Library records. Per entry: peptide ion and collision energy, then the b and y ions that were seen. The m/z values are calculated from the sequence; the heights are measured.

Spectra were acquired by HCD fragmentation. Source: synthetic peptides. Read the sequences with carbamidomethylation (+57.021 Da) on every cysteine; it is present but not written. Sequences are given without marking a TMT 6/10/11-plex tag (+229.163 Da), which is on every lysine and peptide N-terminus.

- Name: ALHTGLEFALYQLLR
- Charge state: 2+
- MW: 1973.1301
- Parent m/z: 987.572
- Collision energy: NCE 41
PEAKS
175.119 <31> y1
288.203 <5> y2
301.207 <100> b1
401.287 <5> y3
414.291 <55> b2
476.277 <33> b7++
529.346 <3> y4
549.811 <22> b8++
551.350 <21> b3
576.824 <3> y9++
585.329 <23> b9++
641.871 <3> b10++
652.398 <6> b4
692.409 <5> y5
709.419 <7> b5
805.493 <3> y6
822.503 <4> b6
876.530 <3> y7
951.546 <6> b7
1023.599 <8> y8
1098.615 <2> b8
1152.641 <3> y9
1169.652 <3> b9
1265.725 <1> y10
1322.747 <7> y11
1423.794 <5> y12
1560.853 <2> y13

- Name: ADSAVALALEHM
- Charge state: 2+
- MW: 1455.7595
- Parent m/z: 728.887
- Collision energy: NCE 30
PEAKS
287.117 <100> y2
301.207 <4> b1
416.160 <18> y3
416.234 <13> b2
503.266 <2> b3
529.244 <10> y4
574.303 <11> b4
600.281 <8> y5
654.361 <31> b11++
673.372 <25> b5
713.365 <4> y6
744.409 <46> b6
784.402 <3> y7
857.493 <29> b7
928.530 <42> b8
1041.614 <24> b9
1170.657 <36> b10

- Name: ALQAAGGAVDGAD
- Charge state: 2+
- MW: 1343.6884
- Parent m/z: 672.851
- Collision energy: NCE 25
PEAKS
134.045 <7> y1
205.082 <10> y2
262.103 <12> y3
301.207 <1> b1
377.130 <26> y4
414.291 <6> b2
476.199 <12> y5
542.350 <9> b3
547.236 <1> y6
613.387 <20> b4
661.279 <6> y8
684.424 <46> b5
732.316 <3> y9
741.446 <17> b6
798.467 <32> b7
803.353 <1> y10
869.504 <100> b8
968.573 <51> b9
1083.600 <22> b10
1140.621 <6> b11

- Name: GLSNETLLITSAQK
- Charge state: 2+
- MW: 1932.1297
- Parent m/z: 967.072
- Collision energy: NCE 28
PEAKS
287.192 <13> b1
376.276 <76> y1
400.276 <35> b2
487.308 <20> b3
504.334 <47> y2
575.371 <29> y3
601.351 <17> b4
662.403 <41> y4
730.393 <48> b5
763.451 <100> y5
831.441 <37> b6
876.535 <71> y6
944.525 <63> b7
989.619 <54> y7
1057.609 <75> b8
1102.703 <25> y8
1170.693 <71> b9
1203.751 <25> y9
1271.741 <22> b10
1332.794 <10> y10
1429.810 <8> b12
1446.837 <10> y11
1533.869 <16> y12
1557.869 <13> b13

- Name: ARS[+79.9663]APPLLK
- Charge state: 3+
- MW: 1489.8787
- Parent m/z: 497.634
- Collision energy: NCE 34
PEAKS
229.158 <41> b2++
301.207 <6> b1
312.657 <97> b3++
348.176 <13> b4++
350.252 <26> y4++
376.276 <87> y1
396.702 <18> b5++
398.778 <100> y5++
457.308 <16> b2
489.360 <96> y2
501.770 <15> b7++
602.444 <33> y3
695.344 <6> b4
699.497 <82> y4
796.549 <80> y5
867.586 <17> y6

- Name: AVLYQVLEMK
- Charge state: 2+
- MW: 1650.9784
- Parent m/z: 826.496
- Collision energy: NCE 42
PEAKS
301.207 <99> b1
376.276 <34> y1
400.276 <100> b2
507.316 <32> y2
513.360 <67> b3
636.359 <19> y3
676.423 <28> b4
749.443 <18> y4
804.482 <34> b5
848.511 <10> y5
903.550 <14> b6
976.570 <5> y6
1016.634 <5> b7
1139.633 <6> y7
1145.677 <3> b8
1252.717 <2> y8

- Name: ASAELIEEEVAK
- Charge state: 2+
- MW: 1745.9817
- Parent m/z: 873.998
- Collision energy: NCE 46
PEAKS
301.207 <32> b1
376.276 <23> y1
388.239 <40> b2
447.313 <18> y2
459.276 <32> b3
546.381 <6> y3
588.319 <100> b4
675.424 <4> y4
701.403 <42> b5
804.466 <2> y5
814.487 <12> b6
933.509 <2> y6
943.530 <9> b7
1072.572 <4> b8
1201.615 <2> b9

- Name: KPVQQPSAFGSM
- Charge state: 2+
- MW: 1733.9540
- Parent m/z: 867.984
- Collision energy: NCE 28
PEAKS
150.058 <4> y1
237.090 <8> y2
294.112 <3> y3
441.180 <9> y4
512.217 <4> y5
568.863 <6> b6++
587.428 <56> b1
612.379 <47> b7++
647.898 <100> b8++
696.302 <44> y7
721.432 <87> b9++
749.943 <54> b10++
783.549 <10> b3
793.459 <48> b11++
824.361 <5> y8
911.608 <19> b4
952.419 <2> y9
1039.666 <41> b5
1148.541 <10> y11
1223.751 <5> b7
1294.788 <7> b8

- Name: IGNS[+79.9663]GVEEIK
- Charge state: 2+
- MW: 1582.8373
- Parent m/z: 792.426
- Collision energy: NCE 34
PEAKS
343.254 <65> b1
376.276 <100> y1
400.276 <30> b2
489.360 <53> y2
514.319 <29> b3
618.402 <35> y3
747.445 <35> y4
846.513 <7> y5
903.535 <36> y6
966.450 <3> b7
1095.492 <4> b8
1208.576 <3> b9

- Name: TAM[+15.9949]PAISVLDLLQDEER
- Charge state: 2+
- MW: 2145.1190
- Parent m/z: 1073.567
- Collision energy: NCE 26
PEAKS
175.119 <29> y1
304.162 <29> y2
331.218 <29> b1
402.255 <29> b2
433.204 <57> y3
549.290 <86> b3
830.464 <29> b6
902.458 <100> y7
1244.676 <43> b10
1316.669 <14> y11
1597.843 <29> y14

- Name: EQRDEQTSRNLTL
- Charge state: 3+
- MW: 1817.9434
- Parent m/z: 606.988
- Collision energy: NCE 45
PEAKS
132.102 <38> y1
233.150 <49> y2
308.692 <2> y5++
322.190 <29> b3++
359.213 <100> b1
379.703 <83> b4++
444.225 <53> b5++
487.271 <46> b2
508.254 <42> b6++
558.778 <27> b7++
588.796 <14> y10++
602.294 <42> b8++
616.378 <5> y5
666.847 <4> y11++
680.344 <4> b9++
703.410 <13> y6
730.876 <13> y12++
758.399 <9> b4
804.457 <18> y7
887.442 <6> b5
932.516 <10> y8
1015.501 <2> b6
1061.559 <10> y9
1176.585 <7> y10
1203.580 <5> b8